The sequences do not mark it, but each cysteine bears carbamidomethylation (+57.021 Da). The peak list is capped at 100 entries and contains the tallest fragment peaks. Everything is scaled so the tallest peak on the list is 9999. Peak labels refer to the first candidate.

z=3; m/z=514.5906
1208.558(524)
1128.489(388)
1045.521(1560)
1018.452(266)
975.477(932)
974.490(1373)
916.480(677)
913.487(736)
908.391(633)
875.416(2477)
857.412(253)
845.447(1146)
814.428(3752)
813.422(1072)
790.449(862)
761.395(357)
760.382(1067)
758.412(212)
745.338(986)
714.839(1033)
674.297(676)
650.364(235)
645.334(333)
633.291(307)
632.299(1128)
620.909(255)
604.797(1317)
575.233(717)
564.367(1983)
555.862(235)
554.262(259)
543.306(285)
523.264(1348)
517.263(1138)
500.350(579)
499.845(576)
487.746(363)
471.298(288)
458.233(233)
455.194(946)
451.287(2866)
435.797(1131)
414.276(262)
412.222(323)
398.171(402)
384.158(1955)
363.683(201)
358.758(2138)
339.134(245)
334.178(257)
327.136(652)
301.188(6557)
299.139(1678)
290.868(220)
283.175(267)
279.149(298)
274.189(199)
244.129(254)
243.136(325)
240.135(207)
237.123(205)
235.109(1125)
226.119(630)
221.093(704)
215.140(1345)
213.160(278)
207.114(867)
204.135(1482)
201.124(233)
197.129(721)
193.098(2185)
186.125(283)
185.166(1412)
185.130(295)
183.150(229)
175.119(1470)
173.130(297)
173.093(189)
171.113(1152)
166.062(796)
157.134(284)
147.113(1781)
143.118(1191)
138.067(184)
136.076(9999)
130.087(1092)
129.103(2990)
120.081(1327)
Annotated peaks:
* 129.103 = y1-H2O
* 130.087 = y1-NH3
* 136.076 = Imm-Y
* 143.118 = a2
* 147.113 = y1
* 171.113 = b2
* 186.125 = y2-H2O
* 193.098 = int GY-CO
* 204.135 = y2
* 207.114 = int YA-CO
* 221.093 = int GY
* 235.109 = int YA
* 244.129 = int DK
* 299.139 = int YY-CO
* 301.188 = y3
* 327.136 = int YY
* 334.178 = b3
* 384.158 = int GYY
* 398.171 = int YYA
* 412.222 = y4-H2O
* 455.194 = int GYYA
* 487.746 = y9++
* 517.263 = y5
* 523.264 = y10++
* 604.797 = y11++
* 632.299 = y6
* 714.839 = y13++
* 760.382 = y7
* 857.412 = y8-H2O
* 875.416 = y8
* 974.490 = y9
* 1045.521 = y10
Candidates, best first:
#1 LGYYAVDKDSEPGK (secure, 99%)
Chemical formula: C69H104N16O24 | Calculated mass: 1540.7409 Da | Share of listed intensity explained: 57% | Bond coverage: 12 of 13 | Residues the ladder does not order: S10-E11

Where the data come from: The analysed material came from Arabidopsis thaliana. The proteins had been digested by trypsin. Which instrument? Q Exactive.